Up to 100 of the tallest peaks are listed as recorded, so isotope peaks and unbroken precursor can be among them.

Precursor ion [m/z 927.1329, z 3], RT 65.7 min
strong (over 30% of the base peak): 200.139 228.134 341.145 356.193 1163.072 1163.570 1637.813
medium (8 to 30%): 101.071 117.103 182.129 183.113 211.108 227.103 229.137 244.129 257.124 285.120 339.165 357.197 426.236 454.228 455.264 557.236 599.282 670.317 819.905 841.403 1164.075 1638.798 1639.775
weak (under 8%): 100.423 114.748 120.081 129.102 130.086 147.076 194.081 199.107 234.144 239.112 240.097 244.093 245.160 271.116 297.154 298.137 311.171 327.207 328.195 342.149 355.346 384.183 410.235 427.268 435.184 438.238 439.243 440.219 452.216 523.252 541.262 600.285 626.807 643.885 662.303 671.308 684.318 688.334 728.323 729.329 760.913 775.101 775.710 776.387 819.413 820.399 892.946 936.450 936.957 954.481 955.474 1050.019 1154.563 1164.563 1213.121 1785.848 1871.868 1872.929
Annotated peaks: 101.071 = immonium Q, 120.081 = immonium F, 129.102 = y1-H2O, 130.086 = y1-NH3, 199.107 = internal-PE-CO, 200.139 = a2, 211.108 = b2-NH3, 227.103 = internal-PE, 228.134 = b2, 229.137 = b2 isotope, 234.144 = y2, 244.093 = internal-EN, 257.124 = internal-QQ, 298.137 = internal-PAE, 328.195 = a3, 339.165 = b3-NH3, 341.145 = internal-PEN, 342.149 = internal-PEN isotope, 356.193 = b3, 357.197 = b3 isotope, 427.268 = a4, 435.184 = y3-NH3, 438.238 = b4-NH3, 452.216 = y3, 454.228 = internal-QVPE, 455.264 = b4, 541.262 = internal-PENIS, 599.282 = y4, 600.285 = y4 isotope, 684.318 = internal-PAEEEK, 688.334 = internal-PENISF, 728.323 = y5, 729.329 = y5 isotope, 819.413 = y13^2+, 841.403 = y6, 892.946 = y14^2+, 936.450 = y15^2+, 936.957 = y15^2+ isotope, 954.481 = y7, 1050.019 = y17^2+, 1154.563 = y19-NH3^2+, 1163.072 = y19^2+, 1163.570 = y19^2+ isotope, 1164.075 = y19^2+ 2nd isotope, 1637.813 = y13, 1871.868 = y15
Possible peptides:
1. VQQVPENISFPAEEEKILEFW(diox)SK (0.90)
Elemental formula: C127H191N29O41
Calculated mass: 2778.3752 Da
Bonds covered: 13 of 22
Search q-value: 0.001
Source protein: Isoleucine--tRNA ligase, cytoplasmic (Iars1, Q8BU30)
Protein positions: 2-24
Taxon: Mus musculus
Neutral mass: 2778.377 Da
Residues whose order the peaks leave open: V1-Q2, P5-E6, N7-I8, P11-K16, S22-K23

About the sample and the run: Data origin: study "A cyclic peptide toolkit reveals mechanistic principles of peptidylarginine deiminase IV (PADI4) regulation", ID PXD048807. The sample was prepared from Mus musculus. Proteolysis: trypsin. Instrument: Q Exactive; fragmentation: HCD.